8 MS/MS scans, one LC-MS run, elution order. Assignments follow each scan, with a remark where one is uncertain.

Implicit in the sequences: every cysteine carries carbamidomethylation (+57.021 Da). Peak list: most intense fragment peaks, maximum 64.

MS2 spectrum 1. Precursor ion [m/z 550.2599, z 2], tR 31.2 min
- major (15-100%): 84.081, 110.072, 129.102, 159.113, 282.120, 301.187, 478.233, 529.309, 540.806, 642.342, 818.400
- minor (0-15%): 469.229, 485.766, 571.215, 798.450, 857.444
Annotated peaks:
529.309,y5
818.400,y8
478.233,y9^2
282.120,b3
571.215,b6
469.229,y9-18^2
110.072,imm. H
Potential peptides: {"SGHSSDPSLGR": 0.90}

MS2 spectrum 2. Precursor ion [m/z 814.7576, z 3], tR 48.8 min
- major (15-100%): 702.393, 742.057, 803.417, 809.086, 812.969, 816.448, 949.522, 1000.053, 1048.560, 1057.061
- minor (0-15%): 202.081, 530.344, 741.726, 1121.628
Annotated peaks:
530.344,y4
702.393,y6
812.969,y14^2
949.522,y16^2
1000.053,y17^2
1057.061,y18^2
202.081,b2
1048.560,y18-17^2
809.086,p-17^3
Potential peptides: {"SNQNTCINQRPLVSKGDKVQR": 0.90}

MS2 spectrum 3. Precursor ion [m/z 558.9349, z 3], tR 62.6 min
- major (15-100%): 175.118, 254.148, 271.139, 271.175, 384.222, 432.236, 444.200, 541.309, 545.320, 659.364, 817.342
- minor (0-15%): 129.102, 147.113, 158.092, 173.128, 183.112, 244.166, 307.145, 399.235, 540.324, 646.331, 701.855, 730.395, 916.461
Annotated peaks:
147.113,y1
307.145,y2
444.200,y3
817.342,y6
432.236,b3
545.320,b4
659.364,b5
730.395,b6
129.102,y1-18
Potential peptides: {"RFQINAQNCVHCK": 0.99}

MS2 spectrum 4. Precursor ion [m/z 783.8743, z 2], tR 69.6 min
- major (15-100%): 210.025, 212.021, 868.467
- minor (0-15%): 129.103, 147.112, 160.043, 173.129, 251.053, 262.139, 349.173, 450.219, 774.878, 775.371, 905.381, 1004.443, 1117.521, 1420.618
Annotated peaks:
147.112,y1
262.139,y2
349.173,y3
450.219,y4
905.381,b8
1004.443,b9
1117.521,b10
1420.618,b13
129.103,y1-18
173.129,a2
774.878,p-18^2
775.371,p-17^2
Potential peptides: {"SLESGRCDVLTSDK": 0.90}

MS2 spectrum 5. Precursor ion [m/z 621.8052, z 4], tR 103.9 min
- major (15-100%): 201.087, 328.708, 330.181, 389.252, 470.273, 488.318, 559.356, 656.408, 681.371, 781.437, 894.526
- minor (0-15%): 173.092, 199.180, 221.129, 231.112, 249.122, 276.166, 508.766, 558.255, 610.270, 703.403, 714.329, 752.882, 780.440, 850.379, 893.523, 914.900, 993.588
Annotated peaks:
276.166,y2
389.252,y3
488.318,y4
559.356,y5
656.408,y6
328.708,y6^2
201.087,b2
850.379,b14^2
914.900,b15^2
610.270,b15^3
173.092,a2
Potential peptides: {"AELKQTMDDVCRDHEPAVITR": 0.90}

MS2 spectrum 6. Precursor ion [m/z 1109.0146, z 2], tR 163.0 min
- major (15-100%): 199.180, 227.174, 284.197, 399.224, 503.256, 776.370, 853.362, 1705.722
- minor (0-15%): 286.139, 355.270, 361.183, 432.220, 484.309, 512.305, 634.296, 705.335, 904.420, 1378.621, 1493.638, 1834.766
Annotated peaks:
361.183,y3
432.220,y4
503.256,y5
634.296,y6
705.335,y7
776.370,y8
904.420,y9
1378.621,y13
1493.638,y14
1705.722,y16
853.362,y16^2
1834.766,y17
227.174,b2
284.197,b3
512.305,b5
199.180,a2
484.309,a5
286.139,internal GVE
399.224,internal IGVE
Potential peptides: {"IIGVEPDDSNCLQAAMAAGER": 0.99}

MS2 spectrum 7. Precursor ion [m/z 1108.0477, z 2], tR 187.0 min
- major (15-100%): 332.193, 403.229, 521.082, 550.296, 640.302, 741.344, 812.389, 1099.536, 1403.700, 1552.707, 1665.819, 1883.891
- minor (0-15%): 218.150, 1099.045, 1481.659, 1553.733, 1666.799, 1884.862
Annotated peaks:
218.150,y2
332.193,y3
403.229,y4
550.296,y5
1403.700,y14
741.344,b7
812.389,b8
640.302,b13^2
1481.659,b15
1552.707,b16
1665.819,b17
1883.891,b19
1099.045,p-18^2
1099.536,p-17^2
Potential peptides: {"(-17.03)-QRETATAAPANNAMAALFANAK": 0.90}

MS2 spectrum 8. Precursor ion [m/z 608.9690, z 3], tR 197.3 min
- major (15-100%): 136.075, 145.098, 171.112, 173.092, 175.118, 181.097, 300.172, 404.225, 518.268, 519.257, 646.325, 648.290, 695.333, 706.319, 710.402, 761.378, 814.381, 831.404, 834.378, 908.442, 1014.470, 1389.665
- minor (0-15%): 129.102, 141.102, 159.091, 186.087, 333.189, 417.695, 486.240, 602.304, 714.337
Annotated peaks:
175.118,y1
181.097,y3^2
519.257,y5
648.290,y6
761.378,y7
908.442,y8
300.172,b2
518.268,b4
159.091,imm. W
Potential peptides: {"LWFASNPTFIESAGER": 0.70, "LWFASNPTFLESAGER": 0.30}

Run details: Sample organism: Pseudomonas putida KT2440. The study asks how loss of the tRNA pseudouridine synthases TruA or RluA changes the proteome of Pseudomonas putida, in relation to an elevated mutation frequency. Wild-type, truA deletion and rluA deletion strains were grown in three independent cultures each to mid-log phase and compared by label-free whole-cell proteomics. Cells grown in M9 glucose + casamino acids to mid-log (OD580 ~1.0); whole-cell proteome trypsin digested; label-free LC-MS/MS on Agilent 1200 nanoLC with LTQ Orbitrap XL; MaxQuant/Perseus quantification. Conditions of this sample: strain: PaW85 (KT2440 isogenic); material: whole cells; genotype: truA deletion; medium: M9 glucose + casamino acids; time: mid-log phase. The peptides come from proteins digested with trypsin. Source instrument: LTQ Orbitrap XL.